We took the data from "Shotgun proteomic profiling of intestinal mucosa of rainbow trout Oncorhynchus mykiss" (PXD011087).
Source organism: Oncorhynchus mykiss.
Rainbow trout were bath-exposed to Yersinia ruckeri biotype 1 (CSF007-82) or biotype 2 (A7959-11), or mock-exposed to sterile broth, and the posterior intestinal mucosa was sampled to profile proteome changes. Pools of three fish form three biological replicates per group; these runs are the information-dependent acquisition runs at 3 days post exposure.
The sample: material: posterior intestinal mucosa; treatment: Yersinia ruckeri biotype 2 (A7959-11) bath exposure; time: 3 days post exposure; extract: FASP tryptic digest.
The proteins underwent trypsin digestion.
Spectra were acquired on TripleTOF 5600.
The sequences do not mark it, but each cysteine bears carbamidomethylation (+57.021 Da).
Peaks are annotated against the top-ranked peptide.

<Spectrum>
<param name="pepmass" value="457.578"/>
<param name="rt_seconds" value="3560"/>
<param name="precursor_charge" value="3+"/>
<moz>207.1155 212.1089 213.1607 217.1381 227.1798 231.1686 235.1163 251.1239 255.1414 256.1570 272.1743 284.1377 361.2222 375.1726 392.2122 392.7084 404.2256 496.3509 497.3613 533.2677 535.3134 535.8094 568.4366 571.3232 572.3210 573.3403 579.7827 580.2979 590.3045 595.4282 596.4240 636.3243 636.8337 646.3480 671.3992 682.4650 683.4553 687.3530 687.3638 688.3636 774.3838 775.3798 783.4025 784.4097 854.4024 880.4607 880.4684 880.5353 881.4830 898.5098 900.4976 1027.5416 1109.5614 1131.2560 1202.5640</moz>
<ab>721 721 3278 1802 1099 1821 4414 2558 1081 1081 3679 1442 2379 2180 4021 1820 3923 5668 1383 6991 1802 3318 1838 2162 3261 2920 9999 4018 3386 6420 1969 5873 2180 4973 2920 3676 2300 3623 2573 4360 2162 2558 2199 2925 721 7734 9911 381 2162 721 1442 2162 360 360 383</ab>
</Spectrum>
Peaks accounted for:
b2 213.1607
y3 361.2222
y7 2+ 392.2122
y5 533.2677
y10 2+ 579.7827
y11 2+ 636.3243
y6 646.3480
y7 783.4025
y8 880.4607
y9 1027.5416
Proposed peptide: VLMFPHIGDSVR [99%]
Modified residues: none
Molecular formula: C62H99N17O16S
Monoisotopic mass: 1369.7176 Da
Matched intensity: 31%
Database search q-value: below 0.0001
Organism: Oncorhynchus mykiss
Precursor neutral mass: 1369.712 Da
Residues whose order the peaks leave open: G8-D9, S10-R12